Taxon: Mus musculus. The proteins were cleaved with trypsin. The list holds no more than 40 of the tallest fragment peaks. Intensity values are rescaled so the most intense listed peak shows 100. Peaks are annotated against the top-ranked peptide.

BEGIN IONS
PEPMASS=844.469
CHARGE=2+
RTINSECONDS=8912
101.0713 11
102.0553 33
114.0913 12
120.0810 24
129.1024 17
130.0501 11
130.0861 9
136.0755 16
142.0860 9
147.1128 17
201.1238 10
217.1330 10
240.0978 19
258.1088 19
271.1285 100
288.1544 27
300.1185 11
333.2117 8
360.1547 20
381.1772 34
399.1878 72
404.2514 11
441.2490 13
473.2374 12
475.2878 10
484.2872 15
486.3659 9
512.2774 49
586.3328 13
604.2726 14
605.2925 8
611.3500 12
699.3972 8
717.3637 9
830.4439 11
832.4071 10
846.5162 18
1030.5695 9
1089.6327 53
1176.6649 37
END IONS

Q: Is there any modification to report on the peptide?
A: Yes. Mods: formylation on the N-terminus.

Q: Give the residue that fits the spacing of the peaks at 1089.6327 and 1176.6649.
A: The two peaks differ by 87.0322; this matches serine (S), residue mass 87.0320.

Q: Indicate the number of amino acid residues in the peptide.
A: A total of 14 residues.

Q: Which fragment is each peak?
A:
271.1285,b2
399.1878,b3
1089.6327,y9
1176.6649,y10
381.1772,b3-H2O
102.0553,immonium E
120.0810,immonium F
360.1547,PFD internal
240.0978,EQ-H2O internal
258.1088,EQ internal
129.1024,y1-H2O
147.1128,y1
604.2726,PFPFD internal
473.2374,PFDL internal
114.0913,a1
101.0713,immonium Q
201.1238,LS internal
717.3637,PFPFDL internal
130.0861,y1-NH3
142.0860,b1
486.3659,y4

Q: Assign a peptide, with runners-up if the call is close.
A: (fo)-IEQLSPFPFDLLLK
Chance of being right: 85%
Close rivals: -

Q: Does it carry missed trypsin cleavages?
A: No, none.